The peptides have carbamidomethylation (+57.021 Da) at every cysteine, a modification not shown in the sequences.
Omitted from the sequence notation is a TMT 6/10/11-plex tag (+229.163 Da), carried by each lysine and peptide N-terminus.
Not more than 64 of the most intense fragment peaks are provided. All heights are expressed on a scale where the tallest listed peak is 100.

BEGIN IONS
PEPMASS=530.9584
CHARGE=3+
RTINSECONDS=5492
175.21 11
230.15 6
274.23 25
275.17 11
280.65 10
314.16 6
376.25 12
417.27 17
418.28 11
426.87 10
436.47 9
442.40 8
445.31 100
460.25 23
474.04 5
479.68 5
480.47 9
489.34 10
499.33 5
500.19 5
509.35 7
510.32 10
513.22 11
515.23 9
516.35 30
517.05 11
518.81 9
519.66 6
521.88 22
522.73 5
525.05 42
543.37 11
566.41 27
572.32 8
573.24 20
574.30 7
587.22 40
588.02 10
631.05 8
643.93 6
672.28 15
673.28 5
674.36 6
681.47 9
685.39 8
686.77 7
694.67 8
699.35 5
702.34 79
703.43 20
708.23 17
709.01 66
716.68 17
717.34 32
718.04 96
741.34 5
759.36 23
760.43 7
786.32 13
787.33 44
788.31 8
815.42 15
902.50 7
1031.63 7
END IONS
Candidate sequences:
* TELELSETQRR, 0.99
Molecular formula: C63[13C]4H116N19[15N]O24; Mass error: -2.6 ppm; From protein: Retinoic acid receptor responder protein 2 (Rarres2, Q5BK77); Taxon: Rattus norvegicus
Peak labels: 175.21 is y1; 230.15 is y3^2+; 280.65 is y4^2+; 314.16 is y2-NH3; 445.31 is y7^2+; 460.25 is b2; 516.35 is b7^2+; 525.05 is precursor-H2O^3+; 566.41 is y9^2+; 573.24 is b3; 574.30 is b3 M+1; 631.05 is y10^2+ or b9^2+; 672.28 is y5-NH3; 673.28 is y5-NH3 M+1; 674.36 is a4; 702.34 is b4; 703.43 is b4 M+1; 709.01 is b10^2+; 759.36 is y6-NH3; 760.43 is y6-NH3 M+1; 815.42 is b5; 902.50 is b6; 1031.63 is b7

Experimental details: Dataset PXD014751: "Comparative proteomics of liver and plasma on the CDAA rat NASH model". The sample derives from Rattus norvegicus. Experimental condition: strain: Han Wistar (RjHan:WI); time: 12 weeks on diet; diet: CDAA and CSAA animals mixed in one TMT plex. The protease here was trypsin. Instrument and fragmentation method: Orbitrap Fusion Lumos, CID. Fragments were measured at unit resolution, so match them within 0.5 m/z.